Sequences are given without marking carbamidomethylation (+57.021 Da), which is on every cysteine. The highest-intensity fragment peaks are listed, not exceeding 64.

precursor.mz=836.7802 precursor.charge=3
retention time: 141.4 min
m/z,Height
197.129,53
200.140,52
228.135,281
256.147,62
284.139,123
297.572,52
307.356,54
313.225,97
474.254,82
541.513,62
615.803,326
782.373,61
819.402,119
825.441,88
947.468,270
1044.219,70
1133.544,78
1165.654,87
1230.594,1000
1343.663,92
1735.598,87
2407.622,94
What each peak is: y(6)+ (819.402), y(7)+ (947.468), y(8)+ (1133.544), y(9)+ (1230.594), y(9)++ (615.803), y(10)+ (1343.663), b(3)+ (228.135), b(12)+ (1165.654), a(3)+ (200.140), int. PV (197.129), int. PW-CO (256.147), int. PW (284.139)
First choice: GIGLPVAVQCVALPWQEELCLR
Confidence in the match: 90%
Mods: only the fixed ones; Elemental formula: C112H182N30O31S2; Theoretical neutral mass: 2507.3029 Da; Precursor error: +6.3 ppm; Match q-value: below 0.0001; Precursor neutral mass: 2507.319 Da; Order not fixed by the main ion series: G1-G3, L4-A12, E17-R22

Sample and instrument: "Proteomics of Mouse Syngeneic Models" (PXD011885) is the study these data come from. Sample source (organism): Mus musculus. Sample details: strain: EL4; tumor type: T cell lymphoma; extract: membrane-enriched fraction. Peptides were produced with trypsin as the protease. Data were collected with HCD fragmentation on Q Exactive.